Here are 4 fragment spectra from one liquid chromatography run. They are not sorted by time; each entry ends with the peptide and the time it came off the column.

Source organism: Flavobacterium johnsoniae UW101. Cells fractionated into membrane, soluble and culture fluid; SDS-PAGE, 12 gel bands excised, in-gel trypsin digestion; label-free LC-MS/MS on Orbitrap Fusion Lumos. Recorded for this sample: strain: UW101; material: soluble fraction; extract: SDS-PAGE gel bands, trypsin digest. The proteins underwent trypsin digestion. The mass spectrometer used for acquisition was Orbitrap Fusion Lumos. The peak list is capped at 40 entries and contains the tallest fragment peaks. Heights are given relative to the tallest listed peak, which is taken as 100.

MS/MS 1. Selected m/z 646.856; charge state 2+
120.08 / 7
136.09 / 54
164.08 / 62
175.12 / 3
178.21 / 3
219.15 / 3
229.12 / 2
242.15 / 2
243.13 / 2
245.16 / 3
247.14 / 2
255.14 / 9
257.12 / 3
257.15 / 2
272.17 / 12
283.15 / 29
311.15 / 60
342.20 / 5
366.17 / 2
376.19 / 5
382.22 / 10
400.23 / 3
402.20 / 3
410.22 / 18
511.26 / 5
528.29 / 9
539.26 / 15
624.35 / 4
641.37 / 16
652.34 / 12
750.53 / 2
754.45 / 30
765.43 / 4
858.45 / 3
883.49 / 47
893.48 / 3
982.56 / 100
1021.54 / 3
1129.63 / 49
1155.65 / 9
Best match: (+26)-HFVELIQQPR
ID confidence: strong, 85%
Next best: something unlisted (very weak, 15%)
Fragment matches: imm(F) (120.08), a1 (136.09), b1 (164.08), y1 (175.12), int. FV-CO (219.15), int. VE (229.12), int. IQ (242.15), int. EL (243.13), int. FV (247.14), y2-NH3 (255.14), int. QQ (257.12), y2 (272.17), a2 (283.15), b2 (311.15), int. VEL (342.20), int. FVE (376.19), a3 (382.22), y3 (400.23), b3 (410.22), y4-NH3 (511.26), y4 (528.29), b4 (539.26), y5-NH3 (624.35), y5 (641.37), b5 (652.34), y6 (754.45), b6 (765.43), y7 (883.49), b7 (893.48), y8 (982.56), b8 (1021.54), y9 (1129.63)
Elution time: 37.9 minutes

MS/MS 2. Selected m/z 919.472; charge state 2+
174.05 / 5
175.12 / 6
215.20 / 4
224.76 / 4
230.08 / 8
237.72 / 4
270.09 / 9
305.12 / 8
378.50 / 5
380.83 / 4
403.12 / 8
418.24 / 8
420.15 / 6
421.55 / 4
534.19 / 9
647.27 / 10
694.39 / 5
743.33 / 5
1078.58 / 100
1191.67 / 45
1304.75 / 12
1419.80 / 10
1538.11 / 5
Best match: DNW(kyn)NILPSLSYIGVSR
ID confidence: strong, 90%
Fragment matches: y1 (175.12), b2 (230.08), int. NW(kyn) (305.12), b3-NH3 (403.12), y4 (418.24), b3 (420.15), b4 (534.19), b5 (647.27), y6 (694.39), b6-NH3 (743.33), y10 (1078.58), y11 (1191.67), y12 (1304.75)
Elution time: 46.7 minutes

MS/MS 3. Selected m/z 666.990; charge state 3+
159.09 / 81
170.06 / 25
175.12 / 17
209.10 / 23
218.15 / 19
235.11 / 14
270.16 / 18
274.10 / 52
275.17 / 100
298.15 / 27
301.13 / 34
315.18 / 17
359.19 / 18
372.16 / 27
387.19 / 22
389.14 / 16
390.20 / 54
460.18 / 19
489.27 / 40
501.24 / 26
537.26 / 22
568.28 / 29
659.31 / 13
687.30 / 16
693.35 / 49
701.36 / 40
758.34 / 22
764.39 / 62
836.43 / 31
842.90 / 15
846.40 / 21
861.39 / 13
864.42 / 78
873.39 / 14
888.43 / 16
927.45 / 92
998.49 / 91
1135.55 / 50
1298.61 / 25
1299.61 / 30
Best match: KWSDAIYHAYAGFVN(deam)GAK
ID confidence: very strong, 99%
Fragment matches: imm(W) (159.09), int. HA (209.10), y2 (218.15), int. AY (235.11), int. SDA (274.10), y3 (275.17), b2-NH3 (298.15), int. YH (301.13), b2 (315.18), int. YHA (372.16), int. SDAI (387.19), int. WSD (389.14), y4 (390.20), int. WSDA (460.18), y5 (489.27), b8^2 (501.24), y11^2 (568.28), y7 (693.35), b6 (701.36), y8 (764.39), a7 (836.43), y16^2 (842.90), b7-H2O (846.40), b7 (864.42), y9 (927.45), y10 (998.49), y11 (1135.55), y12 (1298.61), y12 M+1 (1299.61)
Elution time: 36.5 minutes

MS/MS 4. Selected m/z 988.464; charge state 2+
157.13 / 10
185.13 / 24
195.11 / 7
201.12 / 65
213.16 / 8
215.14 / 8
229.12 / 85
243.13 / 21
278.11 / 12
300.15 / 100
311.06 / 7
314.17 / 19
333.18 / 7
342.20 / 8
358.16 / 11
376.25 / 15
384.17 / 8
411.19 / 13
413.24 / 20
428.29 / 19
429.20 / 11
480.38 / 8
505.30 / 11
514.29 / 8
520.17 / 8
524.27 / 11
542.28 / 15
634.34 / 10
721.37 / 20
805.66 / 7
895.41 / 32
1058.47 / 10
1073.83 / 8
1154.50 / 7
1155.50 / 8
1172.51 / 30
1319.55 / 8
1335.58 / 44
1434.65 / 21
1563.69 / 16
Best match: DLALEVYNYC(pam)SEETKK
ID confidence: strong, 90%
Fragment matches: int. LA-CO (157.13), int. LA (185.13), a2 (201.12), int. LE-CO (215.14), b2 (229.12), int. LE (243.13), int. YN (278.11), b3 (300.15), int. ALE (314.17), int. LEV (342.20), y3 (376.25), b4 (413.24), y4 (505.30), a5 (514.29), int. C(pam)SEE (520.17), b5-H2O (524.27), b5 (542.28), y5 (634.34), y6 (721.37), y7 (895.41), y8 (1058.47), y9-H2O (1154.50), y9-NH3 (1155.50), y9 (1172.51), y10 (1335.58), y11 (1434.65), y12 (1563.69)
Elution time: 34.5 minutes